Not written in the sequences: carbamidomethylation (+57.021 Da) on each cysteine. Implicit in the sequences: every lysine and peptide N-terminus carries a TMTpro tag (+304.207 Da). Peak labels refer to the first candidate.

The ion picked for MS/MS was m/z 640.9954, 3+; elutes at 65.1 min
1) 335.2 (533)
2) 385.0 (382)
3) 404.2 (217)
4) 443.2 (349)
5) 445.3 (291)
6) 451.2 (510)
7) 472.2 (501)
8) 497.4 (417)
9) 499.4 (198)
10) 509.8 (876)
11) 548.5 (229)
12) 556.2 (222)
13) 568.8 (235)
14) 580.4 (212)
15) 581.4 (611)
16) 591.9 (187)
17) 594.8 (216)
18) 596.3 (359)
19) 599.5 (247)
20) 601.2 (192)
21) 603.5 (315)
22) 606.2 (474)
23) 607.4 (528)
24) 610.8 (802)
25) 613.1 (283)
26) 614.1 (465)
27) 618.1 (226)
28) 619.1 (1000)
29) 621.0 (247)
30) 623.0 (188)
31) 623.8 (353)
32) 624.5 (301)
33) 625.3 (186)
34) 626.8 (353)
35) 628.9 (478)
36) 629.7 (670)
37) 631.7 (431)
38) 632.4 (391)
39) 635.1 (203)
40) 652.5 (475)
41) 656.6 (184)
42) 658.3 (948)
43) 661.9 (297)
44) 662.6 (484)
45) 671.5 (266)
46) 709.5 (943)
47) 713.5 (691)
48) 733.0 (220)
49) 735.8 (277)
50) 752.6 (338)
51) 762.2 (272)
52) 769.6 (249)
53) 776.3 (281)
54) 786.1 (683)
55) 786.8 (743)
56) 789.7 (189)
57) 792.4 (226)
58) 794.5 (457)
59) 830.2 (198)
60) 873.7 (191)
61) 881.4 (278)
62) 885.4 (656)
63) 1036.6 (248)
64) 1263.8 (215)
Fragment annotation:
658.3 y4
709.5 b4
509.8 b7-H2O++
885.4 y6
581.4 b2
335.2 y2
472.2 y3
652.5 b3
632.4 b9++
443.2 y6++
752.6 y12++
624.5 a3
661.9 y11-H2O++
445.3 b6-H2O++
1036.6 b7
568.8 b8++
1263.8 b9
Likeliest peptide: LYAGPTEVQWHCR
Chance of being right: 99%
Also possible: none
Formula: C80[13C]7H130N22[15N]2O23S | Theoretical neutral mass: 1919.9637 Da | Precursor error: +0.4 ppm | Bonds covered: 9 of 12 | Neutral mass: 1919.964 Da | Termini: one end was not made by the enzyme | Order not fixed by the main ion series: P5-E7, C12-R13

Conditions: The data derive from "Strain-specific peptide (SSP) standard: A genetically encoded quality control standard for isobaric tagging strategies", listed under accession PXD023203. The sample was sourced from Mus musculus. The sample: material: liver; mixed channels: liver from 8 mouse strains (129S1/SvImJ, A/J, C57BL/6J, CAST/EiJ, NOD/ShiLtJ, NZO/HlLtJ, PWK/PhJ, WSB/EiJ). Cleavage enzyme: trypsin. Setup: Orbitrap Eclipse, CID. Low-resolution MS/MS; allow 0.5 m/z on fragment masses.